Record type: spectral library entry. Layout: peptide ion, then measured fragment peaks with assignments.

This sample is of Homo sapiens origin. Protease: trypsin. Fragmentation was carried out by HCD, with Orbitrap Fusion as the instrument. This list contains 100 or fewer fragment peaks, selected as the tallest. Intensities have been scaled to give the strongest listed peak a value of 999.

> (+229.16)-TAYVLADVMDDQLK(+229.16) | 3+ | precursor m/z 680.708
120.08 51
133.06 27
136.08 58 imm. Y
155.12 31
157.13 33 internal LA-CO
158.09 21
170.09 20
175.12 62
185.13 50 internal LA
186.51 20
187.07 43 internal AD
187.11 98 internal DV-CO
188.16 26
197.13 29
203.07 23 internal DD-CO
203.12 37
215.10 33 internal DV
219.08 49 internal MD-CO
226.26 163
226.29 41
230.17 308 intact tag
231.06 38 internal DD
235.49 22
239.07 25
240.14 20
244.09 36 internal DQ
247.07 55 internal MD
248.09 26
248.18 26
288.20 27
300.16 125 internal LAD
300.19 22
331.22 49 b1+
332.70 44
346.14 30 internal DVM
356.12 23
359.12 36 internal DDQ
359.21 22
362.10 42 internal MDD
375.27 38
376.27 869 y1+
379.13 30
389.24 129
402.25 134 b2+
424.76 34
488.35 21
489.27 26
489.36 442 y2+
506.28 32
537.32 64 a3+
546.28 27
564.31 26
565.32 605 b3+
567.32 30
572.32 39
599.39 22
600.39 158 y3-NH3+
617.42 203 y3+
619.36 63
620.37 30
636.39 92 a4+
663.39 57
664.38 999 b4+
664.53 49
732.45 274 y4+
743.42 21
749.48 41
776.48 31
777.47 334 b5+
795.97 22
829.45 32 y5-H2O+
830.46 33 y5-H2O+ isotope
847.47 248 y5+
848.49 228
861.42 33
862.43 35
960.51 39 y6-H2O+
962.52 36
963.53 823 b7+
978.50 168 y6+
1062.60 84 b8+
1192.62 29 y8+
1193.61 30 y8+ isotope
1202.68 35
1203.70 44
1204.69 38
1205.70 32
Estimated probability: 99%

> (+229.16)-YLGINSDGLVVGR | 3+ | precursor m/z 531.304
120.08 76
136.08 88 imm. Y
143.12 86 internal LG-CO
154.60 19
157.06 59
158.09 102 y1-NH3+
171.11 51 internal LG
171.15 48
172.11 35
174.09 30 internal NS-CO
175.07 25 internal SD-CO
175.12 279 y1+
184.07 43 internal NS-H2O
185.16 21 internal LV-CO
202.08 50 internal NS
203.07 41 internal SD
213.16 27 internal LV
215.11 132 y2-NH3+
222.70 22
226.27 214
230.17 245 intact tag
232.14 117 y2+
248.18 46
260.09 42 internal SDG
270.18 35 internal GLV
273.12 24
286.14 51 internal DGL
299.10 28
314.18 80 y3-NH3+
327.17 28
331.21 286 y3+
333.21 44
343.25 28
345.18 26
361.21 26
365.24 88 a1+
368.72 35
376.27 47
377.29 22
393.23 264 b1+
430.28 471 y4+
474.29 69
478.32 35 a2+
506.32 234 b2+
543.36 79 y5+
563.34 999 b3+
600.38 404 y6+
648.43 135 a4+
676.42 334 b4+
715.41 145 y7+
790.46 82 b5+
791.46 50
797.47 26
802.44 120 y8+
898.48 32 y9-H2O+
916.49 37 y9+
975.49 58 b7-NH3+
992.53 40
1032.52 64 b8-NH3+
1049.54 84 b8+
1450.87 29
Estimated probability: 99%